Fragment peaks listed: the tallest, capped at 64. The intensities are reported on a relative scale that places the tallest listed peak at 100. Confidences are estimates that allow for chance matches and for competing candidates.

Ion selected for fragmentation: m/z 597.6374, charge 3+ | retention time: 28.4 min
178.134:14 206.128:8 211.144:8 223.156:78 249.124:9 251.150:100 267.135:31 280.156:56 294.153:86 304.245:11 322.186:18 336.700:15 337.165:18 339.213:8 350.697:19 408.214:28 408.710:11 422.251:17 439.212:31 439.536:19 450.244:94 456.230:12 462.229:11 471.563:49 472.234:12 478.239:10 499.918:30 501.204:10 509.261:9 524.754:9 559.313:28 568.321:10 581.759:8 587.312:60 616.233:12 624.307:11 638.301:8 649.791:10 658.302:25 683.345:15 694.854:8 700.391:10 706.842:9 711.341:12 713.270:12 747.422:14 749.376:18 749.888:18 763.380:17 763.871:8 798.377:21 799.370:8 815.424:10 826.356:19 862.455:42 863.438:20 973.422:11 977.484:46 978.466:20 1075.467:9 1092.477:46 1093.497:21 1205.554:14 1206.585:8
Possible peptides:
- HLAQHLN(+0.98)NDRNPLFT: about even, 45%
- HLAQHLNN(+0.98)DRNPLFT: about even, 40%
These differ only in where the modification sits.
Taxon: Homo sapiens; Observed mass: 1789.890 Da
Matched peaks (top candidate): 211.144 is PL internal, 223.156 is a2, 249.124 is y2-H2O, 251.150 is b2, 267.135 is y2, 294.153 is b5²⁺, 322.186 is b3, 337.165 is AQH internal, 350.697 is b6²⁺, 408.214 is b7²⁺, 422.251 is a4, 450.244 is b4, 456.230 is b8-H2O²⁺, 501.204 is N(+0.98)NDR internal, 559.313 is a5, 587.312 is b5, 700.391 is b6, 747.422 is y6, 798.377 is b7-NH3, 815.424 is b7, 862.455 is y7

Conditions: The biological material was derived from Homo sapiens. Sample conditions: material: seminal plasma; clinical group: healthy normozoospermic fertile. The proteins underwent trypsin digestion. Data acquired on Q Exactive HF.